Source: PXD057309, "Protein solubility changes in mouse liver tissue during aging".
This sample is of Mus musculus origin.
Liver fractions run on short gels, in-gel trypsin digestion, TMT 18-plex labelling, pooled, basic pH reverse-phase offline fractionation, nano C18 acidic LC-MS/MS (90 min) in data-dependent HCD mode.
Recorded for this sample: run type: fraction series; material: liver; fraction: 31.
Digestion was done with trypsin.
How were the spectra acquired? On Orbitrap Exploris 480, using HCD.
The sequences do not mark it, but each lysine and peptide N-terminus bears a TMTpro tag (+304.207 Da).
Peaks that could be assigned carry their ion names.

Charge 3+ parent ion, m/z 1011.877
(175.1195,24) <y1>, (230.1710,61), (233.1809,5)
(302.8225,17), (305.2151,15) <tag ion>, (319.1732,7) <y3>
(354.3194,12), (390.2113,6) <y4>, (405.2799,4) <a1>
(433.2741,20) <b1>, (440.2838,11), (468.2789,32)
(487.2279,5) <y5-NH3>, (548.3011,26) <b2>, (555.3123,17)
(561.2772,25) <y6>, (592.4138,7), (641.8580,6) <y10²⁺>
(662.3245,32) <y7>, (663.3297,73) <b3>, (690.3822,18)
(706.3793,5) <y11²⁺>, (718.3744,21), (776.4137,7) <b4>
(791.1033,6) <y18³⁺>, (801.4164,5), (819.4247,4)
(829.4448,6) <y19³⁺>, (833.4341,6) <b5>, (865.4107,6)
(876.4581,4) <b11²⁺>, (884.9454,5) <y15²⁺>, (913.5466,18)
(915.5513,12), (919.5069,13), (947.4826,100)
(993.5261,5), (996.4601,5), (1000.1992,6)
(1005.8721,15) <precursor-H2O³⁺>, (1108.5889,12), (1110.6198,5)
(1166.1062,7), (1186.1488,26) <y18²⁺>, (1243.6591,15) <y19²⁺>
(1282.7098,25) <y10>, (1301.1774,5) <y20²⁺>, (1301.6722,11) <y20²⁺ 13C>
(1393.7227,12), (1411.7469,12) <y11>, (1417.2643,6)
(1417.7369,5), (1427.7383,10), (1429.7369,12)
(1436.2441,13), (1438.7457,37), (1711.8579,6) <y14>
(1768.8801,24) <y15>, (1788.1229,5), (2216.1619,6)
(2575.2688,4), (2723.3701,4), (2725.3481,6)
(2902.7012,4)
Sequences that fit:
1) QDDLGKGGNEESTKTGNAGSR, 0.99
Modifications: only the fixed ones
Chemical formula: C106[13C]21H212N32[15N]6O46
Theoretical neutral mass: 3032.5945 Da
Matched intensity: 45%
Backbone bonds with an ion: 14 of 20
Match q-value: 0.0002
Protein: Superoxide dismutase [Cu-Zn] (Sod1, P08228)
Protein positions: 124-144
Species: Mus musculus
Stretches of unproven order: G8-E10, S12-K14, G16-N17, G19-S20